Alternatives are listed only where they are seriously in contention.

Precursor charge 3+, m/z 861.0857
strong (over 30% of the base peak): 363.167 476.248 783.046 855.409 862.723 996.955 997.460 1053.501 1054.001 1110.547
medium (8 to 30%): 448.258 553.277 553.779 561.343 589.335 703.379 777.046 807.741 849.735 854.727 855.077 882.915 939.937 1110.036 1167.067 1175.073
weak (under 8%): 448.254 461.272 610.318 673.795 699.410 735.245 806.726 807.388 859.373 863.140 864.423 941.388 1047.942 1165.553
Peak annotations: 553.28: y9++ | 882.92: y15++ | 939.94: y16++ +N | 996.96: y17++ +N | 1053.50: y18++ +L | 1110.04: y19++ +I | 783.05: y20+++ +Q | 806.73: y21+++ +A | 363.17: b3 +YAQ | 476.25: b4 +I | 589.34: b5 +L | 703.38: b6 +N | 807.39: y6-NH3 | 1165.55: y20-NH3++ | 448.25: a4 | 855.08: prec-H2O+++ | 855.41: prec-NH3+++ | 553.78: y9++ isotope | 997.46: y17++ isotope | 1054.00: y18++ isotope | 1110.55: y19++ isotope
Candidate sequences:
1. YAQILNNTNTDDIPSPEKEYQK [high]
Elemental formula: C112H173N29O41; Calculated monoisotopic mass: 2580.2344 Da; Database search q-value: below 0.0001; Stretches of unproven order: T8-I13, P14-K22

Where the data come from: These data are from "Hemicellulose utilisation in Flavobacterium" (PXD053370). Organism(s): Flavobacterium sp. F52. Whole-cell proteomics of Flavobacterium strains grown on xyloglucan versus glucose as sole carbon source to identify the machinery for xyloglucan utilisation. Triplicate cultures were compared by label-free quantification, revealing an induced polysaccharide utilisation locus (XyGUL). Sample conditions: strain: DSM2064 (UW101); material: whole cells; medium: minimal A medium with xyloglucan. Enzyme used for proteolysis: trypsin. Instrument used: Orbitrap Fusion.